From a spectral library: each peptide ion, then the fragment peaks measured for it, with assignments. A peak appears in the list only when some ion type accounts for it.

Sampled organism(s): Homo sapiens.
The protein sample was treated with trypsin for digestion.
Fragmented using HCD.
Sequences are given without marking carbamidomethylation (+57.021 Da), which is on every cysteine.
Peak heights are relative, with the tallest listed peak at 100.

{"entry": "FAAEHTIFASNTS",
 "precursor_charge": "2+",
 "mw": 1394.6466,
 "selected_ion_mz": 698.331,
 "masses": [110.072,120.081,188.103,189.087,191.118,202.083,207.098,216.098,219.113,303.130,304.113,374.168,390.162,391.145,528.256,556.253,639.289,645.810,657.302,752.373,770.385,889.452,899.434,917.453,970.478,988.489,1057.515,1075.522,1189.568],
 "heights": [18,100,12,47,30,33,69,39,44,55,28,14,33,20,13,28,15,25,45,40,66,12,12,68,19,71,40,35,25],
 "label": ["imm H","imm F","internal NT-CO","y2-H2O+","a2+","internal SN","y2+","internal NT","b2+","y3-H2O+","y3-NH3+","internal ASNT","y4-H2O+","y4-NH3+","a5+","b5+","b6-H2O+","b12++","b6+","b7-H2O+","b7+","a8+","b8-H2O+","b8+","b9-H2O+","b9+","b10-H2O+","b10+","b11+"]}
Assignment confidence: high

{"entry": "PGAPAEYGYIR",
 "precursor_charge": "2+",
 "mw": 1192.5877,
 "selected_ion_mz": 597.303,
 "masses": [127.087,136.076,141.103,155.082,169.098,175.119,198.124,226.119,288.202,298.142,366.216,394.206,484.745,508.289,520.264,523.247,671.351,800.396,871.433,968.485,1039.517,1096.541],
 "heights": [9,7,9,68,12,11,10,54,3,7,3,4,36,11,7,3,22,21,24,100,12,34],
 "label": ["a2+","imm Y","internal AP-CO","b2+","internal AP","y1+","a3+","b3+","y2+","internal PAE","a5+","b5+","y8++","y4+","y9++","b6+","y5+","y6+","y7+","y8+","y9+","y10+"]}
Assignment confidence: high

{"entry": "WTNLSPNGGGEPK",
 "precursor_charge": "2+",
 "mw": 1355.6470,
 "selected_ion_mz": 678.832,
 "masses": [129.103,147.113,159.092,200.141,216.098,226.155,228.135,244.166,260.141,270.125,288.134,315.166,329.182,378.190,384.164,385.150,402.179,512.211,515.262,544.274,585.270,658.319,670.320,737.359,738.345,755.370,824.391,842.402,955.484,1052.494,1069.529,1170.573],
 "heights": [7,8,72,10,7,4,10,23,13,6,20,5,8,6,13,9,24,18,8,9,6,6,4,4,6,100,5,78,23,4,45,22],
 "label": ["y1-H2O+","y1+","imm W","internal NL-CO","internal TN","y2-H2O+","internal NL","y2+","a2+","b2-H2O+","b2+","internal NLS","internal TNL","y8++","b3-H2O+","b3-NH3+","b3+","internal PNGGGE","b4+","y6+","b5-NH3+","y7+","parent-NH3++","y8-H2O+","y8-NH3+","y8+","y9-H2O+","y9+","y10+","y11-NH3+","y11+","y12+"]}
Assignment confidence: high